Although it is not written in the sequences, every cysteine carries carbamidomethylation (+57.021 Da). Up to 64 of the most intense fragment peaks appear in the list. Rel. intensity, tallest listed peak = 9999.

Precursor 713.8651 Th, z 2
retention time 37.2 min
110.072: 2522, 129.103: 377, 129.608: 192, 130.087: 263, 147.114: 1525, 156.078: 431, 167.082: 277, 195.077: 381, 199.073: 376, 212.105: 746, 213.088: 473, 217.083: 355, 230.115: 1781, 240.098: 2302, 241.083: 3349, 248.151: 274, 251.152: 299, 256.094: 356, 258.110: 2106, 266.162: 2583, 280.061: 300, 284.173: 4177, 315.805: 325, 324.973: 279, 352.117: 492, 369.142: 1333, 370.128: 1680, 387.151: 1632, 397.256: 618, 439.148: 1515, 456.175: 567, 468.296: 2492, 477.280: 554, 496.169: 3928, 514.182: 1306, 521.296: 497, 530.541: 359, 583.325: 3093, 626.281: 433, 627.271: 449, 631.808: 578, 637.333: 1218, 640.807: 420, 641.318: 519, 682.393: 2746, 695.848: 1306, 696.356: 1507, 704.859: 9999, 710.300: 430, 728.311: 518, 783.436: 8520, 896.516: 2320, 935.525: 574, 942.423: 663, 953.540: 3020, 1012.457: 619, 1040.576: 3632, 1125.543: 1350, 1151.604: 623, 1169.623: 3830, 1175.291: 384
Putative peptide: QEESGLTVDALHK (99%)
PTMs: none
Elemental formula: C60H99N17O23
Precursor error: +4.0 ppm
Intensity explained: 83%
Taxon: Homo sapiens
Neutral mass: 1425.716 Da
Residues whose order the peaks leave open: Q1-E2
Peak assignments: precursor-H2O 2+ = 704.859, y7 = 783.436, y2 = 284.173, y11 = 1169.623, y10 = 1040.576, b2-NH3 = 241.083, y5 = 583.325, y9 = 953.540, y6 = 682.393, y2-H2O = 266.162, imm H = 110.072, y4 = 468.296, y8 = 896.516, b2-H2O = 240.098, b2 = 258.110, a2 = 230.115, b3-NH3 = 370.128, b3 = 387.151, y1 = 147.114, b11-H2O = 1125.543, b3-H2O = 369.142, b5-NH3 = 514.182, b9-NH3 = 942.423, y11-H2O = 1151.604, b10-H2O = 1012.457, y3 = 397.256, b12-H2O 2+ = 631.808, y9-H2O = 935.525, b4-H2O = 456.175, y9 2+ = 477.280, y12-NH3 2+ = 641.318, b7-NH3 = 728.311, b6-NH3 = 627.271, b6-H2O = 626.281, b12 2+ = 640.807, y1-H2O = 129.103, internal-ES-H2O = 199.073, internal-ES = 217.083, internal-LH = 251.152, y1-NH3 = 130.087

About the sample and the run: The sample was prepared from Homo sapiens. The technique used to fragment the peptides was HCD.